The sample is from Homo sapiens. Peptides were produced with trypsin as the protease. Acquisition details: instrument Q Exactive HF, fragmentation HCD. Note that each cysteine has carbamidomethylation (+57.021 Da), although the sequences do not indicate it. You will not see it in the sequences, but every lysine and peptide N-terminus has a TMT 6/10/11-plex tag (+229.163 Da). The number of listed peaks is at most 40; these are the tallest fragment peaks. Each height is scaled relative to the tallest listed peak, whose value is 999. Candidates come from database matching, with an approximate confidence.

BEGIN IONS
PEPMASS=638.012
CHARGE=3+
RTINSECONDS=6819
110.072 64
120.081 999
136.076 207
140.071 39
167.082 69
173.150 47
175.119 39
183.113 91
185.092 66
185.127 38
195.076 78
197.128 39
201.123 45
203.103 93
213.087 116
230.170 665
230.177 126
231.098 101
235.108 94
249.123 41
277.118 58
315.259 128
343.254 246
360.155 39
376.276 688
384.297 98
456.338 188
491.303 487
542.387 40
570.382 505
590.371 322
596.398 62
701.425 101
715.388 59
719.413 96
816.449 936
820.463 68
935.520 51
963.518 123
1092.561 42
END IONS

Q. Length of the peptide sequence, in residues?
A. Residues: 12.

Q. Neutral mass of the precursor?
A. 1911.014 Da [(m/z − 1.00728) × 3].

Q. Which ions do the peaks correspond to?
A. F immonium at 120.081; int ET-CO at 203.103; int ET-H2O at 213.087; tag ion at 230.170; int ET at 231.098; int FE-CO at 249.123; int FE at 277.118; a1 at 315.259; b1 at 343.254; y1 at 376.276; b2 at 456.338; y2 at 491.303; a3 at 542.387; b3 at 570.382; y3 at 590.371; b4 at 701.425; y4 at 719.413; b5 at 816.449; y5 at 820.463; a6 at 935.520; b6 at 963.518; b7 at 1092.561

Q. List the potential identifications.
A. ILNMDFETEVDK (prob. 0.99)

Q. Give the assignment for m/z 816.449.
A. Ion b5 is the peak at m/z 816.449: the first 5 residues (ILNMD), charge 1+.